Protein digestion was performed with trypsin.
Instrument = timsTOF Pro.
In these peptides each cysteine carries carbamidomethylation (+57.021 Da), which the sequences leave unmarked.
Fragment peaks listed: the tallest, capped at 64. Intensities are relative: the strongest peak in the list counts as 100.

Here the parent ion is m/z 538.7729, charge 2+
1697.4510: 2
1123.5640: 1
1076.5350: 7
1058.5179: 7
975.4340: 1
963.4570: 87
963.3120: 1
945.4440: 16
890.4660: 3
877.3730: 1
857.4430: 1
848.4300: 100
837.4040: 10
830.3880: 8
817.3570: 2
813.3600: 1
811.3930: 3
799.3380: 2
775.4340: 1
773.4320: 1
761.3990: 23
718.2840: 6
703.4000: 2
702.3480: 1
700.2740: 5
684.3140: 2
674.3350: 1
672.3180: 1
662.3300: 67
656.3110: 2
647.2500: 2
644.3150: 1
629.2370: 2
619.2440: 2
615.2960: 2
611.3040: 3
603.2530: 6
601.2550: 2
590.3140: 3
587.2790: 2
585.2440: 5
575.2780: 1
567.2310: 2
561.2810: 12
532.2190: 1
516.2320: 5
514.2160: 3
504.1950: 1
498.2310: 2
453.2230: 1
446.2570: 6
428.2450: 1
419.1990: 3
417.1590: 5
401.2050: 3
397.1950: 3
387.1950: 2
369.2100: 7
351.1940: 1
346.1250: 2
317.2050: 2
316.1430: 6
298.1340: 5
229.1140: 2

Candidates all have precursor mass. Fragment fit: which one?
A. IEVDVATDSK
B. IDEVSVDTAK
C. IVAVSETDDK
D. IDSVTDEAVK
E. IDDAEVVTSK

D: IDSVTDEAVK. For the b and y ions, the match counts are 1 for A, 3 for B, 1 for C, 7 for D and 3 for E.

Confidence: secure, 99%
Matched peaks: 446.2570: y4 | 561.2810: y5 | 662.3300: y6 | 761.3990: y7 | 848.4300: y8 | 963.4570: y9 | 229.1140: b2 | 316.1430: b3 | 428.2450: y4-H2O | 644.3150: y6-H2O | 945.4440: y9-H2O | 298.1340: b3-H2O | 813.3600: b8-H2O | 1076.5350: precursor | 417.1590: int(TDEA)